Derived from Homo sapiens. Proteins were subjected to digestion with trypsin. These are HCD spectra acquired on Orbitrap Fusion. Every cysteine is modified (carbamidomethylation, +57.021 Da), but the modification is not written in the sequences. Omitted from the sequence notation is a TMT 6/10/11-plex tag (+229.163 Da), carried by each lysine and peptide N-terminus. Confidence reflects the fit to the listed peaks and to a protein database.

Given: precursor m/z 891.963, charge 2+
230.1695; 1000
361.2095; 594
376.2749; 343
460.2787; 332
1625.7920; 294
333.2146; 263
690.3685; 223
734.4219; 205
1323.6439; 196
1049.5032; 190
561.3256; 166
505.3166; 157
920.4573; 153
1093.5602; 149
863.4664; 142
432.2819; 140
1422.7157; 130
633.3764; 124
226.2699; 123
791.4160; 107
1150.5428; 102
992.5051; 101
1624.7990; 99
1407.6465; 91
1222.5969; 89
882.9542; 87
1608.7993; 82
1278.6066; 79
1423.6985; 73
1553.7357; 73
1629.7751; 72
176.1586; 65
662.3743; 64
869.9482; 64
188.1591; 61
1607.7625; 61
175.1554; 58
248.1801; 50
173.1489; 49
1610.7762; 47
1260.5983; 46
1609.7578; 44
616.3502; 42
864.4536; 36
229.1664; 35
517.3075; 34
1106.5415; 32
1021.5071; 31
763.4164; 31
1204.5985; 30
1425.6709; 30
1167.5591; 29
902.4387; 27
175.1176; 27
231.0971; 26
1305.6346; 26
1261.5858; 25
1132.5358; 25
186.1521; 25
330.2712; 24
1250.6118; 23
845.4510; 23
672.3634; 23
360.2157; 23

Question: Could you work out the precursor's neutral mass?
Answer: 1781.911 Da [(m/z − 1.00728) × 2].

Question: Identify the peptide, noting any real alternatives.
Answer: MVTETEETQEK, 0.99

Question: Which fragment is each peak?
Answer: cleaved tag 230.1695 | internal TE 231.0971 | a1 333.2146 | b1 361.2095 | y1 376.2749 | a2 432.2819 | b2 460.2787 | y2 505.3166 | b3 561.3256 | y3-17 616.3502 | y3 633.3764 | a4 662.3743 | b4-18 672.3634 | b4 690.3685 | y4 734.4219 | a5 763.4164 | b5 791.4160 | y5-18 845.4510 | y5 863.4664 | p-18^2+ 882.9542 | b6-18 902.4387 | b6 920.4573 | y6 992.5051 | a7 1021.5071 | b7 1049.5032 | y7 1093.5602 | b8-18 1132.5358 | b8 1150.5428 | y8 1222.5969 | a9 1250.6118 | b9-18 1260.5983 | b9-17 1261.5858 | b9 1278.6066 | y9-18 1305.6346 | y9 1323.6439 | b10 1407.6465 | y10 1422.7157

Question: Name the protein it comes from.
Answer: Splicing regulator SDE2 (SDE2, Q6IQ49), residues 312 to 322.

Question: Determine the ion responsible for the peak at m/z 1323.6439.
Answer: At m/z 1323.6439 the ion is y9, which denotes the last 9 residues (TETEETQEK), charge 1+.